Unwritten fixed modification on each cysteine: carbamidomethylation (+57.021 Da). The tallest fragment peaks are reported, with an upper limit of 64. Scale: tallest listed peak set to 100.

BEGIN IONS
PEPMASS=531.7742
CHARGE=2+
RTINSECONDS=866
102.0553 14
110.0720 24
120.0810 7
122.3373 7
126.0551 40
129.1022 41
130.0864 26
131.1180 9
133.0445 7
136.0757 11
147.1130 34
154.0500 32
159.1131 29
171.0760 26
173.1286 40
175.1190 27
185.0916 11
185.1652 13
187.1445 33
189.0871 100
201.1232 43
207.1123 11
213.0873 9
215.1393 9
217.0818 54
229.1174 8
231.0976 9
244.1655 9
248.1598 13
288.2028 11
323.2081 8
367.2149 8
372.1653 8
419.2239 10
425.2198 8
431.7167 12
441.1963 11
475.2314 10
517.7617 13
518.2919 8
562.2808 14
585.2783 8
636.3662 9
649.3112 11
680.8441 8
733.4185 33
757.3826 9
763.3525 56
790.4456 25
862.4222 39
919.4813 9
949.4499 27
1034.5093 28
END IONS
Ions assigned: [(147.1130, "y1+ +K"), (425.2198, "y3+ +FM"), (562.2808, "y4+ +H"), (649.3112, "y5+ +S"), (763.3525, "y6+ +N"), (862.4222, "y7+ +V"), (431.7167, "y7++"), (949.4499, "y8+ +S"), (475.2314, "y8++"), (201.1232, "b2+ +LS"), (129.1022, "y1-H2O+"), (130.0864, "y1-NH3+"), (173.1286, "a2+"), (372.1653, "SHF internal"), (110.0720, "immonium H"), (120.0810, "immonium F")]
Suggested sequence: LSVNSHFMK (very strong)
Theoretical neutral mass: 1061.5328 Da
Intensity explained: 37%
Bond coverage: 7 of 8
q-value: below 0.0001
Protein's organism: Homo sapiens
Residues the ladder does not order: F7-M8

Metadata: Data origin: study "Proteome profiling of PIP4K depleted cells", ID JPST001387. Taxonomy: Homo sapiens. Digested with trypsin. Run on Q Exactive.